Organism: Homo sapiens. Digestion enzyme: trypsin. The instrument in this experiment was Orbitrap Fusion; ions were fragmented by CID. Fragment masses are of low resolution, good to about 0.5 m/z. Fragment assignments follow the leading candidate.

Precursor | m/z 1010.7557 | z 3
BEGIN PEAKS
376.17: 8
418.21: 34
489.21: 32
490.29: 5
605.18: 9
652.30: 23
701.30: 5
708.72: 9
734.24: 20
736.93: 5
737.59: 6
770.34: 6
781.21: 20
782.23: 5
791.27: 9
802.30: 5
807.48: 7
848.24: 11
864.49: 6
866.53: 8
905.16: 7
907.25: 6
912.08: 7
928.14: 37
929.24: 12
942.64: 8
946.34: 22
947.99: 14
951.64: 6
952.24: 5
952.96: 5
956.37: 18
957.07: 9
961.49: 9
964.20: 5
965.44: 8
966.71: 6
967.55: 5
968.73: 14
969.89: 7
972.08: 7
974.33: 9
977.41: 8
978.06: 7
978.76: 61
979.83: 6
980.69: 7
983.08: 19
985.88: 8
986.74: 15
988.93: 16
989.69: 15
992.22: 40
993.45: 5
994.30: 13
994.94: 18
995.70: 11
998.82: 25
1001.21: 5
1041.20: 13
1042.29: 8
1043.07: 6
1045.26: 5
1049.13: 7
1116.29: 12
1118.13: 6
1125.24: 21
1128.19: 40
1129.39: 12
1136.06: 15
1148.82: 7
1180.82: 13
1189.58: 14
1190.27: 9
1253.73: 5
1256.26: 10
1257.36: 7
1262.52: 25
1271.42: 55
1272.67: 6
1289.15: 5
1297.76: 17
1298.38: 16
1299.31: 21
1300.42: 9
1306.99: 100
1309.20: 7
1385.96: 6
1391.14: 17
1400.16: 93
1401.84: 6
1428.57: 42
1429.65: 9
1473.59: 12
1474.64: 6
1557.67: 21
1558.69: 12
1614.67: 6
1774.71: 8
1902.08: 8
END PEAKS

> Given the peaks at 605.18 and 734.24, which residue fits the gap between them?
The interval measures 129.06 and matches glutamate (E), residue mass 129.04.

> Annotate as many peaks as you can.
y3 +WGR = 418.21; y4 +A = 489.21; y5 +Y = 652.30; y6 +E = 781.21; y7 +M(+15.99) = 928.14; y8 +L = 1041.20; y9 +S = 1128.19; y10 +Q = 1256.26; y11++ +C(+57.02) = 708.72; y12 +G = 1473.59; y14++ +EE = 866.53; y15++ +Y = 947.99; y21++ = 1148.82; b3 +(+229.16)-C(+57.02)SQ = 605.18; b4 +E = 734.24; b5 +G = 791.27; b6 +G = 848.24; b7 +G = 905.16; b8 +S = 992.22; b11 +GSY = 1299.31; b13 +EE = 1557.67; b14 +G = 1614.67; b15 +C(+57.02) = 1774.71; b19++ = 1125.24; b20++ +E = 1190.27; b21++ +Y = 1271.42; b22++ +A = 1306.99; b23++ +W = 1400.16; b8-H2O = 974.33; b13-H2O++ = 770.34; b19-H2O++ = 1116.29; b20-H2O++ = 1180.82; b21-H2O++ = 1262.52; b23-H2O++ = 1391.14; b12 or b24++ = 1428.57; y4 iso1 = 490.29; y6 iso1 = 782.23; y7 iso1 = 929.24; y8 iso1 = 1042.29; y10 iso1 = 1257.36; b11 iso1 = 1300.42; y12 iso1 = 1474.64; b13 iso1 = 1558.69

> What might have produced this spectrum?
- (+229.16)-C(+57.02)SQEGGGSGSYEEGC(+57.02)QSLM(+15.99)EYAWGR | high